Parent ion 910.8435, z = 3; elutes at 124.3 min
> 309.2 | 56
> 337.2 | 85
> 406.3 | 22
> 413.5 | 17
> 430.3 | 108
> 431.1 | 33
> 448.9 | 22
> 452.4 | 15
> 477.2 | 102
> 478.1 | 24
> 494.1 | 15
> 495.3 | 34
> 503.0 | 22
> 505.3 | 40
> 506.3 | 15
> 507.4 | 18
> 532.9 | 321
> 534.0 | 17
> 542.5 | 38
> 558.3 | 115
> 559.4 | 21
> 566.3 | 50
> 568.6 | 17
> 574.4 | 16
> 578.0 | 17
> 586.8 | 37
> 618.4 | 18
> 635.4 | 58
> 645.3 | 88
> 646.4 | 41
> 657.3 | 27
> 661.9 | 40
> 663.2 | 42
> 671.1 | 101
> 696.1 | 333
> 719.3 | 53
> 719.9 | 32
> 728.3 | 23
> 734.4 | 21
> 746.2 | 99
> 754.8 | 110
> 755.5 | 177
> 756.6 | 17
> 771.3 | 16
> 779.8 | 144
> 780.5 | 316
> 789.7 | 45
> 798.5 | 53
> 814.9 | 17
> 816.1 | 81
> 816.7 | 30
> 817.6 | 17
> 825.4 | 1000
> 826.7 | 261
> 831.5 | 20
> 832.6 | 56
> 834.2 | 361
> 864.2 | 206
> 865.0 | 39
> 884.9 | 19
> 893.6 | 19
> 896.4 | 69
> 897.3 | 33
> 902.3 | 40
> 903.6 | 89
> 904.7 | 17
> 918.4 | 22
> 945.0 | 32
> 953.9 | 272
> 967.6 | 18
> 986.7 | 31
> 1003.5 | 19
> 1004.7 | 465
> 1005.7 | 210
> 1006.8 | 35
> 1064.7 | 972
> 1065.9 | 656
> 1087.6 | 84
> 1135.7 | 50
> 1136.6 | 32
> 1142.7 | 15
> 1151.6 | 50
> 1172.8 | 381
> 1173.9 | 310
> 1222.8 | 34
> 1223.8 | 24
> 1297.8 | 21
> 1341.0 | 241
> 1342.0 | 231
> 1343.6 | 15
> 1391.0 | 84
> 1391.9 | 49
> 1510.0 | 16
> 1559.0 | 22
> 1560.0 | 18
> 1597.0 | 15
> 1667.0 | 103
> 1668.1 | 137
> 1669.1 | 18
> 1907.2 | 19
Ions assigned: y4 430.3; y5 558.3; y6 657.3; y7 728.3; y8 825.4; y9 896.4; y9++ 448.9; y11 1064.7; y11++ 532.9; y12 1135.7; y13 1222.8; y15 1391.0; y15++ 696.1; y17 1559.0; y17++ 779.8; y19++ 864.2; b5 832.6; b6 903.6; b7 1004.7; b9 1172.8; b11 1341.0; b11++ 671.1; b13++ 754.8; b14++ 798.5; b15 1667.0; b15++ 834.2; b18++ 953.9; b22++ 1151.6; b7-H2O 986.7; b13-H2O++ 746.2; b14-H2O++ 789.7; y4 iso1 431.1; y5 iso1 559.4; y9 iso1 897.3; b6 iso1 904.7; b7 iso1 1005.7; y11 iso1 1065.9; y12 iso1 1136.6; b9 iso1 1173.9; y13 iso1 1223.8; b11 iso1 1342.0; y15 iso1 1391.9; y17 iso1 1560.0
Candidate sequences:
* (tmt)-IQFTLATPAPAPASAPAAPAVQPASR (99%)
Modifications: a TMT 6/10/11-plex tag on the N-terminus; Calculated mass: 2729.5067 Da; Error: +0.7 ppm; Share of listed intensity explained: 75%; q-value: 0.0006; Source protein: Apoptosis inhibitory 5 (PAPYR_4400, A0ABQ8UMG6); Residues: 570-595

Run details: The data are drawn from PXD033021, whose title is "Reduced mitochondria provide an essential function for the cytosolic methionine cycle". Derived from Paratrimastix pyriformis. Sample conditions: material: cells; tmt channels: differential centrifugation subcellular fractions (LOPIT). The peptides come from proteins digested with trypsin. The mass spectrometer used was Orbitrap Fusion, with CID as the fragmentation method. Fragment tolerance: 0.5 m/z.